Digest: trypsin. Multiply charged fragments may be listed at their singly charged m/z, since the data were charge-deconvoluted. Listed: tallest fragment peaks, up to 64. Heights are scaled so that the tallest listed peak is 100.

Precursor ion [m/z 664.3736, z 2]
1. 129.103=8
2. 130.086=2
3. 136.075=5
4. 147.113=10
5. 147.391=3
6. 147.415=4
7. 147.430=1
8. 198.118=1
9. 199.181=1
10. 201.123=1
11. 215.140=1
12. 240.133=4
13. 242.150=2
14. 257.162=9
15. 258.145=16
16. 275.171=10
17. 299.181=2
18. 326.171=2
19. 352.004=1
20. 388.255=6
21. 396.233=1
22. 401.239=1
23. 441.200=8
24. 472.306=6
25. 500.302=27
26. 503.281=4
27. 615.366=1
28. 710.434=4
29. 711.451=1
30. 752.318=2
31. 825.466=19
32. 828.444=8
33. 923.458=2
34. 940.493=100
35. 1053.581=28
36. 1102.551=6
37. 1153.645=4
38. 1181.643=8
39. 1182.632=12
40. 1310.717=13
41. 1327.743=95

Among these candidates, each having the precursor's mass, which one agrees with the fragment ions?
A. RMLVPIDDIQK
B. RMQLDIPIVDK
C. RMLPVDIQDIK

A, that is, RMLVPIDDIQK. Per candidate, the matched b and y ions number 12 for A, 2 for B and 6 for C.

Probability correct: 99%
Explained peaks:
147.113  y1
275.171  y2
388.255  y3
503.281  y4
828.444  y7
500.302  b4
299.181  b5^2
710.434  b6
825.466  b7
940.493  b8
1053.581  b9
1181.643  b10
129.103  y1-H2O
130.086  y1-NH3
257.162  y2-H2O
258.145  y2-NH3
923.458  b8-NH3
472.306  a4
1153.645  a10
1327.743  parent
242.150  internal IQ
326.171  internal PID
441.200  internal PIDD